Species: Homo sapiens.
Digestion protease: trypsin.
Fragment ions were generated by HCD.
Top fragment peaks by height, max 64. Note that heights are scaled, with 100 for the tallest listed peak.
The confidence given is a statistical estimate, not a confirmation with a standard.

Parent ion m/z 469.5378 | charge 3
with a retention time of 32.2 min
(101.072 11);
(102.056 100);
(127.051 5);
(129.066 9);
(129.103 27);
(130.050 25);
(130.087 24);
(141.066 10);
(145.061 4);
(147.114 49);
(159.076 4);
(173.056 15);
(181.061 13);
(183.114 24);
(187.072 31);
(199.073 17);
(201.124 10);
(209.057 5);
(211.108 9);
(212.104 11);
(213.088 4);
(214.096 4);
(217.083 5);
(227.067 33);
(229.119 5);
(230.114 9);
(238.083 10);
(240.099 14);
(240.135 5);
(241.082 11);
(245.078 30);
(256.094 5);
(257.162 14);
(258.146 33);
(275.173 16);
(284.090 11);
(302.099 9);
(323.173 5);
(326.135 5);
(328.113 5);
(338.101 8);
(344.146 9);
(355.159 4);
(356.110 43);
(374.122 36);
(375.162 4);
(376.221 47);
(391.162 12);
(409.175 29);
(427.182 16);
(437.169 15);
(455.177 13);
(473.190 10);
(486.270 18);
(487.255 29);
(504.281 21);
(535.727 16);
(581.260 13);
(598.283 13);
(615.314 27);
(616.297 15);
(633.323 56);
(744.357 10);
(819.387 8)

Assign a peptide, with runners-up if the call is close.
EDEVDGEEQTQK (prob. 99%)

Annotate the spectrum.
* 101.072 = imm. Q
* 102.056 = a1
* 129.103 = y1-H2O
* 130.087 = y1-NH3
* 145.061 = int(DG-CO)
* 147.114 = y1
* 159.076 = int(GE-CO)
* 173.056 = int(DG)
* 187.072 = int(GE)
* 201.124 = int(EV-CO)
* 211.108 = int(EV-H2O)
* 212.104 = int(QT-H2O)
* 217.083 = a2
* 227.067 = b2-H2O
* 229.119 = int(EV)
* 230.114 = int(QT)
* 245.078 = b2
* 257.162 = y2-H2O
* 258.146 = y2-NH3
* 275.173 = y2
* 284.090 = int(DGE-H2O)
* 302.099 = int(DGE)
* 326.135 = int(DEV-H2O)
* 344.146 = int(DEV)
* 356.110 = b3-H2O
* 374.122 = b3
* 376.221 = y3
* 455.177 = b4-H2O
* 473.190 = b4
* 486.270 = y4-H2O
* 487.255 = y4-NH3
* 504.281 = y4
* 615.314 = y5-H2O
* 616.297 = y5-NH3
* 633.323 = y5
* 744.357 = y6-H2O
* 819.387 = y7

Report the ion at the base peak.
The annotation at m/z 102.056 is a1, which stands for the first residue (E), charge 1+, minus CO.

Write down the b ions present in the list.
b2, b3 and b4.

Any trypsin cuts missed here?
There are none.

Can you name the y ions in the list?
y1, y2, y3, y4, y5 and y7.